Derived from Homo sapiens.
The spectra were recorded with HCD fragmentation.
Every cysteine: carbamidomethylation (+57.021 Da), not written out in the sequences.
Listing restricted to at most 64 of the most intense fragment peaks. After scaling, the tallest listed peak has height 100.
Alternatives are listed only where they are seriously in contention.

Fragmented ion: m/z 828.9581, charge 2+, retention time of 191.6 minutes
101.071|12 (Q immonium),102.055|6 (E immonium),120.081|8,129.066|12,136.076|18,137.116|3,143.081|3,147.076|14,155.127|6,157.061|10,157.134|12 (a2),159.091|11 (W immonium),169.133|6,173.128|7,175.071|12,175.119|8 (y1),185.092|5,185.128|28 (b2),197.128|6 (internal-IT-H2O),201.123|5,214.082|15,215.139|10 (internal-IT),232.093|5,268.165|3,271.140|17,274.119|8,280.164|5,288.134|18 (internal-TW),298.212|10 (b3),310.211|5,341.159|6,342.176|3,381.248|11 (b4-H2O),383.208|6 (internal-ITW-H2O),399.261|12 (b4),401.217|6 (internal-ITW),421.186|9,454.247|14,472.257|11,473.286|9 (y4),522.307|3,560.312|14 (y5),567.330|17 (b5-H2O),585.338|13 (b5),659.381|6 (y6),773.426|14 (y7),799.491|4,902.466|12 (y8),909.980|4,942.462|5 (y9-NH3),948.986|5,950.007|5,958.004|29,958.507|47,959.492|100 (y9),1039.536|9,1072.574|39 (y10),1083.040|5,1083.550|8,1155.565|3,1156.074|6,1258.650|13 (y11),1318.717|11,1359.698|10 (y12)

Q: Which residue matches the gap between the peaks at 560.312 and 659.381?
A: The residue mass of valine (V) is 99.068, which matches the gap of 99.069.

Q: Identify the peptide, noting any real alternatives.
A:
1. ALITWIGENVSGLQR	99%